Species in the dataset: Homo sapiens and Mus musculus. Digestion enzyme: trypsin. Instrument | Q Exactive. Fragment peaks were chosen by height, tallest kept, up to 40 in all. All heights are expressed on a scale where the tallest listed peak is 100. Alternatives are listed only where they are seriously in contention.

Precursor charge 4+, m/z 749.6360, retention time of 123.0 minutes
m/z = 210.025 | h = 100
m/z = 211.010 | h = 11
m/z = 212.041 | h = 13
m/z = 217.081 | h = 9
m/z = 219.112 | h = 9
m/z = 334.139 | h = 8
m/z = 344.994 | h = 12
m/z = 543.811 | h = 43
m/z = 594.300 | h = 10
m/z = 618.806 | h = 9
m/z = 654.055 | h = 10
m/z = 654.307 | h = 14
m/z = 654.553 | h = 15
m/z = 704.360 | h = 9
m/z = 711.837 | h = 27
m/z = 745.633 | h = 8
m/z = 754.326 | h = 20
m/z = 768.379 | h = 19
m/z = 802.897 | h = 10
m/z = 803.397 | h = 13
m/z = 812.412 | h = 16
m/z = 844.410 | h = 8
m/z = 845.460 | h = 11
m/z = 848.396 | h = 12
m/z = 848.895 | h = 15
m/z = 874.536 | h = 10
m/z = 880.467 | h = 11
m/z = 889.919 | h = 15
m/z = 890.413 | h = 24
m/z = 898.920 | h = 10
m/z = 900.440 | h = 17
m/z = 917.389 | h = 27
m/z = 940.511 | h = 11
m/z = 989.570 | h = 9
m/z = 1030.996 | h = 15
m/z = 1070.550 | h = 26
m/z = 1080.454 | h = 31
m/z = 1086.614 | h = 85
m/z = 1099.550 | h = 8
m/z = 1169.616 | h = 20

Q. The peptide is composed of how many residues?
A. Residue count: 25.

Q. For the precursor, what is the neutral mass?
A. The neutral mass is 2994.515 Da, from (m/z − 1.00728) × 4.

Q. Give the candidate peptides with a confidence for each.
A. AFDEKLFTFHADIC[Carbamidomethyl]TLPDTEKQIKK, 0.99

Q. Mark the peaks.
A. {"874.536": "y(7)+", "989.570": "y(8)+ +D", "1086.614": "y(9)+ +P", "543.811": "y(9)++", "880.467": "y(15)++", "219.112": "b(2)+ +AF", "334.139": "b(3)+ +D", "704.360": "b(6)+ +EKL", "1099.550": "b(9)+ +FTF", "618.806": "b(10)++ +H", "711.837": "b(12)++ +AD", "768.379": "b(13)++ +I", "848.396": "b(14)++ +C[Carbamidomethyl]", "898.920": "b(15)++ +T", "889.919": "b(15)-H2O++", "890.413": "b(15)-NH3++", "217.081": "internal DT", "848.895": "b(14)++ 13C"}

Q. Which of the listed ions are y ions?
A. y7, y8, y9 and y15.